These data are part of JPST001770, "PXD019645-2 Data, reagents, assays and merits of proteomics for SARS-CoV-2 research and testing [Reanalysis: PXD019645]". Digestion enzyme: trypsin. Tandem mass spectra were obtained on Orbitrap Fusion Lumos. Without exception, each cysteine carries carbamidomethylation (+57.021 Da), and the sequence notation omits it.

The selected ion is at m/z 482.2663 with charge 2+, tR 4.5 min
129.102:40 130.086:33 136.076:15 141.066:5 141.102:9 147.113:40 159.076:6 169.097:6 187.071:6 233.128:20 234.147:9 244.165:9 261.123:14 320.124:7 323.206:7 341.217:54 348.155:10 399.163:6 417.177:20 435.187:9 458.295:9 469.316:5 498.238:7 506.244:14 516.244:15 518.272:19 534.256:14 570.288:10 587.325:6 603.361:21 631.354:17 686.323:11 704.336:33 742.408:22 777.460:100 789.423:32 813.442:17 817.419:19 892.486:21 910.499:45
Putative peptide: ADYRPTIK
Confidence: secure, 99%
Precursor mass error: -0.5 ppm
Intensity explained: 50%
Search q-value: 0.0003
Order not fixed by the main ion series: Y3-R4, P5-T6
Fragment matches:
129.102,y1-H2O+
130.086,y1-NH3+
136.076,imm. Y
147.113,y1+
159.076,a2+
187.071,b2+
458.295,y4+
518.272,internal-YRPT
686.323,b6-H2O+
704.336,b6+
777.460,y6+
789.423,a7+
817.419,b7+
892.486,y7+